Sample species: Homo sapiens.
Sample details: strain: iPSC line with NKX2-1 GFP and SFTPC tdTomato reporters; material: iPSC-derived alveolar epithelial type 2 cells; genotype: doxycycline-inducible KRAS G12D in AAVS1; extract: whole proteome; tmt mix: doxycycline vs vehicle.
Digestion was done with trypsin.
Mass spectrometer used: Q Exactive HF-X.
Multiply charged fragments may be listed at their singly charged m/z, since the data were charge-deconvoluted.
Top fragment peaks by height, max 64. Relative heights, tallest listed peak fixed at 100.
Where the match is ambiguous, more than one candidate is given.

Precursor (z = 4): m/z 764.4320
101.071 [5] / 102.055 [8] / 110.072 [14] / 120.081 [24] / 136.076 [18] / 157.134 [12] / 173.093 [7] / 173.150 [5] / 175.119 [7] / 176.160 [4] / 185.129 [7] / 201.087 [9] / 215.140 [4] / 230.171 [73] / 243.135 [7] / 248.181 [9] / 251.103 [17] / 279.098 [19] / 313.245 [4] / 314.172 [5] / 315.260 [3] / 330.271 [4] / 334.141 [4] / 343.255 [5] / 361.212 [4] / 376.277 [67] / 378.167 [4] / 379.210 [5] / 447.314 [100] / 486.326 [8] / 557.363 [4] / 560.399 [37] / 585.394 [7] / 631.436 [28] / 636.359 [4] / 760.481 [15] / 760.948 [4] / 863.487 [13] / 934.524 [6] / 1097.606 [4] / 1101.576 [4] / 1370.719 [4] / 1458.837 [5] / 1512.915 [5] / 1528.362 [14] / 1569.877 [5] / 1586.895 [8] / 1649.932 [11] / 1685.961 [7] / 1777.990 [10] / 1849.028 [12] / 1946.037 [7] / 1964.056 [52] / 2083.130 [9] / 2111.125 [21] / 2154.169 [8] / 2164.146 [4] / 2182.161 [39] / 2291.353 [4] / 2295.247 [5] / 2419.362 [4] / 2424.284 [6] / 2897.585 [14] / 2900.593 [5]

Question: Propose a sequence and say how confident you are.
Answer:
1. DYVQK[+229.1629]AQTK[+229.1629]EQADFAIEALAK[+229.1629] (98%)

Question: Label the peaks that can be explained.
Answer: 101.071 -> imm Q | 102.055 -> imm E | 120.081 -> imm F | 136.076 -> imm Y | 157.134 -> int. AI-CO | 173.093 -> int. EA-CO | 185.129 -> int. AI | 201.087 -> int. EA | 215.140 -> int. IE-CO | 230.171 -> intact tag | 243.135 -> int. IE | 251.103 -> a2 | 279.098 -> b2 | 314.172 -> int. AIE | 334.141 -> int. ADF | 376.277 -> y1 | 378.167 -> b3 | 447.314 -> y2 | 486.326 -> int. QK[+229.1629] | 557.363 -> int. QK[+229.1629]A | 560.399 -> y3 | 585.394 -> int. VQK[+229.1629] | 631.436 -> y4 | 760.481 -> y5 | 760.948 -> b9++ | 863.487 -> b5 | 934.524 -> b6 | 1649.932 -> b10 | 1777.990 -> b11 | 1849.028 -> b12 | 1946.037 -> b13-H2O | 1964.056 -> b13 | 2083.130 -> a14 | 2111.125 -> b14 | 2154.169 -> a15 | 2164.146 -> b15-H2O | 2182.161 -> b15 | 2295.247 -> b16 | 2424.284 -> b17